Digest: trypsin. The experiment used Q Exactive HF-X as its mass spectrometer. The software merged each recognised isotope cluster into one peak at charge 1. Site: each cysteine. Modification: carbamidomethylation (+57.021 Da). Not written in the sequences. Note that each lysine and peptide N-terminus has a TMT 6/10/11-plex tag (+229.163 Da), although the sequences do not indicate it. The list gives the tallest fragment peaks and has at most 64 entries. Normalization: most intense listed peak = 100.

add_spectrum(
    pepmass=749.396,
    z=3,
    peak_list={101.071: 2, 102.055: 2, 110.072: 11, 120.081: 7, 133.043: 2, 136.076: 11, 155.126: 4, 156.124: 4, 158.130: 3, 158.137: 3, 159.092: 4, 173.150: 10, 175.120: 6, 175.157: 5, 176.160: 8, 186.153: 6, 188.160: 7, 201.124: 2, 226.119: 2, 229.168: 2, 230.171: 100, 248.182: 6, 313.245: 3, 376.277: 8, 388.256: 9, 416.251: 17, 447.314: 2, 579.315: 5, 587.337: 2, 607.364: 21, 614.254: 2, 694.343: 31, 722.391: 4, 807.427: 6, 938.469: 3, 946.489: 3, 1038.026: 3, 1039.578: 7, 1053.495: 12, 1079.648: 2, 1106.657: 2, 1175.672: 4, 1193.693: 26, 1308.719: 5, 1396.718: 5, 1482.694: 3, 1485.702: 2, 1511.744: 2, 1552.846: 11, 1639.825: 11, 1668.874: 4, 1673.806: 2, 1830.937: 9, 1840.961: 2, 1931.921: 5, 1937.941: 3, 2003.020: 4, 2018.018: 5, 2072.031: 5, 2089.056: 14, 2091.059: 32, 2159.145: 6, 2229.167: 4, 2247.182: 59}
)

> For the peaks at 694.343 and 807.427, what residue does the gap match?
The match is leucine or isoleucine (L/I): gap 113.084, residue mass 113.084.

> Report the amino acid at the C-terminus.
Serine, S.

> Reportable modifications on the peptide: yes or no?
No, nothing to report.

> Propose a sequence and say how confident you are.
WYDLMDNKDKGSS - 0.99

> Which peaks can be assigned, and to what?
136.076 is immonium Y | 159.092 is immonium W | 230.171 is cleaved tag | 388.256 is a1 | 416.251 is b1 | 579.315 is b2 | 587.337 is internal-DNK | 607.364 is y4 | 694.343 is b3 | 722.391 is y5 | 807.427 is b4 | 938.469 is b5 | 1053.495 is b6 | 1079.648 is y6 | 1175.672 is y7-H2O | 1193.693 is y7 | 1308.719 is y8 | 1552.846 is y10 | 1639.825 is b9 | 1830.937 is y12

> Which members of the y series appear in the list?
y4, y5, y6, y7, y8, y10 and y12.

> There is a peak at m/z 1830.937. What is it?
m/z 1830.937 = y12; the last 12 residues (YDLMDNKDKGSS), charge 1+.

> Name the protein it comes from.
Extended synaptotagmin-1 (ESYT1, Q9BSJ8), residues 1092 to 1104.